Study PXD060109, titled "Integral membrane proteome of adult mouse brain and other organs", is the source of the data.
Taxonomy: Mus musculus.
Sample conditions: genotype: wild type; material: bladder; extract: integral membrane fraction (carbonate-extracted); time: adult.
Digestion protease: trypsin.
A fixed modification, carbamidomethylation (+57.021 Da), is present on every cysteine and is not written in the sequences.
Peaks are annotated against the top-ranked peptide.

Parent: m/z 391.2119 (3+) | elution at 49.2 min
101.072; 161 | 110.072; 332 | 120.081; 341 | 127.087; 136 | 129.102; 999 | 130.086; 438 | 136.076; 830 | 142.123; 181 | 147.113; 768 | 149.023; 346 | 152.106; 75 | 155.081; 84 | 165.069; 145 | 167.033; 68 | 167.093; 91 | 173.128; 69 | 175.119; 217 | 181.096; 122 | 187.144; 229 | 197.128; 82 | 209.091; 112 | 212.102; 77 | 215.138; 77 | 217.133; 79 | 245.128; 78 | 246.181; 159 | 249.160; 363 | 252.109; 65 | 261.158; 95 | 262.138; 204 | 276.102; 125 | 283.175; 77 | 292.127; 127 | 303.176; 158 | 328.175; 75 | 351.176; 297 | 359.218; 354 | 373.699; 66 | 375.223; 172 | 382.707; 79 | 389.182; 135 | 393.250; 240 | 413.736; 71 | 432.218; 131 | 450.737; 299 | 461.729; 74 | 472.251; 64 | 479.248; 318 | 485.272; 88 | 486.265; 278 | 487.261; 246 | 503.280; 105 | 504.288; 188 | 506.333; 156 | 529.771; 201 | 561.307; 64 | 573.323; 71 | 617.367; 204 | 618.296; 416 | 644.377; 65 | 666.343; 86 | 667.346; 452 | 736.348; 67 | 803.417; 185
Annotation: 175.119 (y1) | 303.176 (y3) | 432.218 (y4) | 618.296 (y5) | 373.699 (y6++) | 803.417 (y7) | 450.737 (y8++) | 479.248 (y9++) | 529.771 (y10++) | 215.138 (b2) | 197.128 (b2-H2O) | 187.144 (a2)
Best candidate: LTGPGKWEGAR - confident, 99%
Molecular formula: C52H82N16O15; Theoretical neutral mass: 1170.6146 Da; Cleavages seen: 9 of 10; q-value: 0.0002; Protein match: Flavin-containing monooxygenase 1 (Fmo1, P50285); Protein positions: 475-485; Neutral mass: 1170.614 Da; Order taken from the database: G9-A10